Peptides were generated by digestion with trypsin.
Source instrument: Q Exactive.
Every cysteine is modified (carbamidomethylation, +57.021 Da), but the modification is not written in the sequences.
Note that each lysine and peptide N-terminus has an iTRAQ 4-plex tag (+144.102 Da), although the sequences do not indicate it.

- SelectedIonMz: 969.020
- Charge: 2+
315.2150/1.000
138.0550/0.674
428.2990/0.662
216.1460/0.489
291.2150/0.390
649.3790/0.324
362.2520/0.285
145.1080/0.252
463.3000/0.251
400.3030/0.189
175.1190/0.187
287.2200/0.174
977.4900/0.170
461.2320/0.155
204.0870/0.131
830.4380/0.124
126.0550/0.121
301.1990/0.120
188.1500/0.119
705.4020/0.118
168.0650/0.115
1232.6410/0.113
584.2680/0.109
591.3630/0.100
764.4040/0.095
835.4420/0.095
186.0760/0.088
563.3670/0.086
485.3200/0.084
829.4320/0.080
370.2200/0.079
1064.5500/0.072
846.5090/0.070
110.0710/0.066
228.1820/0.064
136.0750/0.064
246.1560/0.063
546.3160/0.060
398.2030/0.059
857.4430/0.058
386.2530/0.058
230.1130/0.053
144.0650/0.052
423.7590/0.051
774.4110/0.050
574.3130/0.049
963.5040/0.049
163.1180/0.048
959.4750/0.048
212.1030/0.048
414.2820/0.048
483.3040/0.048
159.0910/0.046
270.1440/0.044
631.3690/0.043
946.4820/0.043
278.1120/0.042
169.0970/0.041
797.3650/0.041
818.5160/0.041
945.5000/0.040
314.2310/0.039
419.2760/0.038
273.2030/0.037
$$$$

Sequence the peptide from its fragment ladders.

Neutral precursor mass: 1936.025 Da, from m/z 969.020 at charge 2+.

y series, C-terminal residue first, counted from water plus a proton (19.018):
y1 291.2150: +272.1972 = K(+144.10)
y2 362.2520: +71.0370 = A
y3 463.3000: +101.0480 = T
y4 649.3790: +186.0790 = W
y5 764.4040: +115.0250 = D
y6 835.4420: +71.0380 = A
y7 963.5040: +128.0620 = Q
y8 1064.5500: +101.0460 = T
y10 1232.6410: +168.0910 = a gap that may be A + P (this step gives no order)
What remains between the final y ion and the whole peptide (MH+)? 704.39 = an unread stretch

Start at 1.007 (a proton) and follow the b series from the N-terminus:
b1 216.1460: +215.1387 = A with the terminal +144.10
b2 315.2150: +99.0690 = V
b3 428.2990: +113.0840 = L/I
b4 591.3630: +163.0640 = Y
b5 705.4020: +114.0390 = N

Combined: AVLYN(168.0910 Da)TQADWTAK. These steps give only the mass of each gap. L is written for L/I.

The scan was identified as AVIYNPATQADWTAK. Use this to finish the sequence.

168.0910: PA, 168.090 by calculation
Its calculated mass is 1936.030 Da, and the precursor gives 1936.025.

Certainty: 99%
Peaks accounted for:
- imm. Y, 136.0750
- cleaved tag, 145.1080
- imm. W, 159.0910
- internal-PA, 169.0970
- a1, 188.1500
- internal-NP, 212.1030
- b1, 216.1460
- internal-TQ, 230.1130
- internal-PAT, 270.1440
- y1-H2O, 273.2030
- internal-YN, 278.1120
- a2, 287.2200
- y1, 291.2150
- b2, 315.2150
- y2, 362.2520
- internal-PATQ, 398.2030
- a3, 400.3030
- b3, 428.2990
- y3, 463.3000
- a4, 563.3670
- internal-PATQAD, 584.2680
- b4, 591.3630
- y4-H2O, 631.3690
- y4, 649.3790
- b5, 705.4020
- y5, 764.4040
- y6, 835.4420
- y7-H2O, 945.5000
- y7-NH3, 946.4820
- y7, 963.5040
- y8, 1064.5500
- y10, 1232.6410